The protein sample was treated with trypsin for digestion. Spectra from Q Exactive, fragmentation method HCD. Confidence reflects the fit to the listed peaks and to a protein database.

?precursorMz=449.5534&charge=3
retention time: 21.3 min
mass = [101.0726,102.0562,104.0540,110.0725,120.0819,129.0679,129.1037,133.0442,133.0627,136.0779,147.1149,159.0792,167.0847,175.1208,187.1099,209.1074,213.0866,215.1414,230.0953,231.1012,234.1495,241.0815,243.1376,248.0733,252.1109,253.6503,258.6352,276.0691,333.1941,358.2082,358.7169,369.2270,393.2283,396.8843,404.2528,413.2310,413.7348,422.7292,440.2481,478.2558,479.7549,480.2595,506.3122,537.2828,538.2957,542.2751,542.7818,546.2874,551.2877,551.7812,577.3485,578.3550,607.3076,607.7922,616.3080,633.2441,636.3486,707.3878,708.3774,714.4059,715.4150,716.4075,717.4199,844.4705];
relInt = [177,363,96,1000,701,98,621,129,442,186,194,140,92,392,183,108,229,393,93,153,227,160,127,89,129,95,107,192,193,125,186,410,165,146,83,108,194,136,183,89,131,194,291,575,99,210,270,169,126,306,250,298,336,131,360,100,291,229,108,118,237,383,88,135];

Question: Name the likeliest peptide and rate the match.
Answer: DC[Carbamidomethyl]LNHAVGFASR [0.99]

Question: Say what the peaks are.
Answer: Imm-H (110.0725), Imm-F (120.0819), Imm-C(cam) (133.0442), y1 (175.1208), a2 (248.0733), b2 (276.0691), y3 (333.1941), y8++ (422.7292), y9++ (479.7549), y4 (480.2595), y5 (537.2828), y11-H2O++ (607.3076), y11-NH3++ (607.7922), y11++ (616.3080), y6 (636.3486), y7 (707.3878)

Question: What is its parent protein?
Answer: Exportin-T (XPOT, O43592), residues 649 to 660.

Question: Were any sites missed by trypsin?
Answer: There are none.